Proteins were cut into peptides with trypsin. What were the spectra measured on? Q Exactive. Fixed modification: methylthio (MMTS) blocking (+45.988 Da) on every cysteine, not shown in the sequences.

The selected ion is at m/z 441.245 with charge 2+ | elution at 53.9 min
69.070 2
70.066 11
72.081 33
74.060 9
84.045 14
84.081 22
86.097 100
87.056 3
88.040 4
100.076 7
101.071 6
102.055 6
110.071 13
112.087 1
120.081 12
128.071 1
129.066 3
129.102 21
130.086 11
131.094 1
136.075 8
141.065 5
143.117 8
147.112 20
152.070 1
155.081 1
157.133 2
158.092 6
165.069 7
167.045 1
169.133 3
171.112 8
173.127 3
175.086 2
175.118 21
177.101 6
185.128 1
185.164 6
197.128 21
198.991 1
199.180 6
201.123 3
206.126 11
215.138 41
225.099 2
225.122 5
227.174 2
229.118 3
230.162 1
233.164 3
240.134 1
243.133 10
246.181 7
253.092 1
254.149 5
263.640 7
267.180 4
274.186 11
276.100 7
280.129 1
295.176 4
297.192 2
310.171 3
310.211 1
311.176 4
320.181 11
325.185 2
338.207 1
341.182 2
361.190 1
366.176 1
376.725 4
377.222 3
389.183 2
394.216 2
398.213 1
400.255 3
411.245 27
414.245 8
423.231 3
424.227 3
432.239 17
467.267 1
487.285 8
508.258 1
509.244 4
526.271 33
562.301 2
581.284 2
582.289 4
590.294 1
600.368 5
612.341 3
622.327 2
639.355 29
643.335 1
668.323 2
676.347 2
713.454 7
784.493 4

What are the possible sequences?
ELLDHVR - 99%

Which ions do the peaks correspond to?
{"Imm-L/I": 86.097, "a2": 215.138, "Imm-V": 72.081, "y4": 526.271, "y5": 639.355, "y3": 411.245, "y1": 175.118, "prec-H2O^2+": 432.239, "Imm-E-H2O": 84.045, "Imm-H": 110.071, "y2": 274.186, "y5^2+": 320.181, "b2": 243.133, "y4^2+": 263.640, "a1": 102.055, "y1-NH3": 158.092, "int(LL-CO)": 199.180, "b2-H2O": 225.122, "y4-NH3": 509.244, "y6^2+": 376.725, "y5-H2O^2+": 311.176, "Imm-D": 88.040, "int(LD-CO)": 201.123, "int(LD)": 229.118, "y5-NH3": 622.327, "y3-NH3": 394.216, "int(LL)": 227.174, "int(DH-CO)": 225.099, "int(LDH)": 366.176, "b5-H2O": 590.294, "Imm-R-NH3": 112.087, "int(DH)": 253.092, "y4-H2O": 508.258, "b3-H2O": 338.207}

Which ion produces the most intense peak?
mz=86.097; ion=Imm-L/I; description=the immonium ion of leucine or isoleucine

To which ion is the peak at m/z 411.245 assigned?
That peak, m/z 411.245, is y3: the last 3 residues (HVR), charge 1+.

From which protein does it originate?
RNA-binding protein MRN1 (MRN1, Q08925), residues 216 to 222.